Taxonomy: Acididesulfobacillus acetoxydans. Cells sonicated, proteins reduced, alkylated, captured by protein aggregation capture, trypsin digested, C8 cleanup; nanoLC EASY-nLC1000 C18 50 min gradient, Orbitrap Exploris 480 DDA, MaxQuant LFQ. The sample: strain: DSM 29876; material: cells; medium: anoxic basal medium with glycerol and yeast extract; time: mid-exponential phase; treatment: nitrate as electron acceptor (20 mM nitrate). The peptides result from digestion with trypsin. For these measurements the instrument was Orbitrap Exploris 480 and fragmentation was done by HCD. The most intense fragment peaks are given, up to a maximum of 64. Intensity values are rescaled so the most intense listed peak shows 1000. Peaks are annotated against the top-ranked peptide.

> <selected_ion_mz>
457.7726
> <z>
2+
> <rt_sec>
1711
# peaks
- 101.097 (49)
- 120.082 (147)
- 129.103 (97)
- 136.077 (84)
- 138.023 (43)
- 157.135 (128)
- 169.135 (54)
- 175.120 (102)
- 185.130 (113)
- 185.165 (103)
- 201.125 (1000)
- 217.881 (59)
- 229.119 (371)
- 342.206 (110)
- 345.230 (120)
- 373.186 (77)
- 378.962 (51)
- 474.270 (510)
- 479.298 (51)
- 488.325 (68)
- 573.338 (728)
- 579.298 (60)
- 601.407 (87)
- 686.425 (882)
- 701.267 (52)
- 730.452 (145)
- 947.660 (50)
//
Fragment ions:
m/z 175.12: y1 +R
m/z 345.23: y3 +LG
m/z 474.27: y4 +E
m/z 573.34: y5 +V
m/z 686.43: y6 +L
m/z 229.12: b2 +DI
m/z 342.21: b3 +L
m/z 201.13: a2
Best candidate: DILVELGR (confident, 99%)
Modifications: none; Formula: C40H71N11O13; Calculated mass: 913.5233 Da; Precursor error: +8.0 ppm; Matched intensity: 72%; Backbone bonds with an ion: 5 of 7; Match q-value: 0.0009; From protein: 4-hydroxy-2-oxovalerate aldolase (DEACI_1575, A0A8S0WFD0); Location: 307-314; Taxon: Acididesulfobacillus acetoxydans; Measured neutral mass: 913.531 Da; Order taken from the database: D1-I2, L6-G7